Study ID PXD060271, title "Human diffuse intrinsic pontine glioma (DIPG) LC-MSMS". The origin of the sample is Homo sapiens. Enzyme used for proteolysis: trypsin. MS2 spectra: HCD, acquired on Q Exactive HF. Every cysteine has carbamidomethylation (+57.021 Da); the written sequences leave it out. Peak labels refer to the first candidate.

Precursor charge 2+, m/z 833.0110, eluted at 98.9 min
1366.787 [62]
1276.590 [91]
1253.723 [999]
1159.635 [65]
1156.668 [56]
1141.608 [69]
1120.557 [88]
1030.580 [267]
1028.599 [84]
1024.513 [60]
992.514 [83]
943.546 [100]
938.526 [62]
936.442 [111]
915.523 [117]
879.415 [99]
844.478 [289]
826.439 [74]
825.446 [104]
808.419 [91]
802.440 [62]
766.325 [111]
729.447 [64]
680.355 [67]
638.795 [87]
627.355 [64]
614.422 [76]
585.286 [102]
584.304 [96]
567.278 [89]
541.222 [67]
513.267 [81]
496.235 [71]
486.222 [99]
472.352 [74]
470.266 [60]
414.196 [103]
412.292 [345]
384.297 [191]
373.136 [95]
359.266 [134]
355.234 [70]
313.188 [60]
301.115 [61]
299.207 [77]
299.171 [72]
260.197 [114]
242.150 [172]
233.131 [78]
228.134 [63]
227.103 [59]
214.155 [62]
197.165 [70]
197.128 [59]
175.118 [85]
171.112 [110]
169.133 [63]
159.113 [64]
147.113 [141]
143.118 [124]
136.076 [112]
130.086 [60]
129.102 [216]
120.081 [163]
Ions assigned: 175.118 [y1 +R]; 802.440 [y7]; 915.523 [y8 +L]; 1028.599 [y9 +I]; 1156.668 [y10 +Q]; 1253.723 [y11 +P]; 627.355 [y11 2+]; 1366.787 [y12 +L]; 299.207 [b3 +KGL]; 412.292 [b4 +L]; 384.297 [a4]; 355.234 [QIL internal]
Peptide call: KGLLPQILENLLSAR (confidence 99%)
Modified residues: none | Formula: C75H133N21O21 | Calculated monoisotopic mass: 1663.9985 Da | Mass error: +5.4 ppm | Explained intensity: 30% | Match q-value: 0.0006 | Protein's organism: Homo sapiens | Measured neutral mass: 1664.007 Da